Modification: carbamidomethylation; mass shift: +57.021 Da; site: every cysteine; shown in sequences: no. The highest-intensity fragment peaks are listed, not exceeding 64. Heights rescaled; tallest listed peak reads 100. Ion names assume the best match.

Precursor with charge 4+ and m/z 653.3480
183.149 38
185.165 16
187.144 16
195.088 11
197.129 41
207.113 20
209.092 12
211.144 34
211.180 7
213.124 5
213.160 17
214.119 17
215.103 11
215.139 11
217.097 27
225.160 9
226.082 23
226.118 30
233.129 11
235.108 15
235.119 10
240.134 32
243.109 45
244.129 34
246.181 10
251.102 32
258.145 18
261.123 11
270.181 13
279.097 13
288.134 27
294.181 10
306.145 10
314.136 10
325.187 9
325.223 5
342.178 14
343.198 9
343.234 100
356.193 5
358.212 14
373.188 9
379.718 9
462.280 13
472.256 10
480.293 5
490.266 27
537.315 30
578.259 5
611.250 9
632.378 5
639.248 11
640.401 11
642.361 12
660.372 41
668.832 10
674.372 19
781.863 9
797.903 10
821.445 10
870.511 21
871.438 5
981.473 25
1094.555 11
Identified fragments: 246.181 -> y2 +VK, 343.234 -> y3 +P, 480.293 -> y4 +H, 537.315 -> y5 +G, 674.372 -> y6 +H, 821.445 -> y7 +F, 981.473 -> y8 +C, 1094.555 -> y9 +I, 668.832 -> y11(2+) +NQ, 270.181 -> b3 +GLV, 660.372 -> b6 +DKF, 870.511 -> b8 +PL, 325.223 -> y3-H2O, 462.280 -> y4-H2O, 642.361 -> b6-H2O, 632.378 -> a6, 240.134 -> int SAV-H2O, 258.145 -> int SAV, 288.134 -> int FSA-H2O, 306.145 -> int FSA, 342.178 -> int VNQ, 343.198 -> int VDK, 356.193 -> int NQI, 358.212 -> int FPL, 490.266 -> int VDKF
Possible peptides:
1. GLVDKFPLFSAVNQICFHGHPVK (0.99)
Monoisotopic mass: 2609.3577 Da
Matched intensity: 43%
Bonds covered: 12 of 22
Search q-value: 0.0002
Order taken from the database: G1-V3, D4-F6, P7-L8, F9-V12, N13-Q14, V22-K23

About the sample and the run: Cultures in LB with 2% salt (LBs20) at 25°C harvested at several OD600 values or grown in M9va with salmon serum; pellet and secretome separated, bead homogenization, TCA precipitation, trypsin digestion, nanoLC-MS/MS on Ultimate 3000 with Q Exactive. The peptides result from digestion with trypsin. Acquisition details: instrument Q Exactive, fragmentation HCD.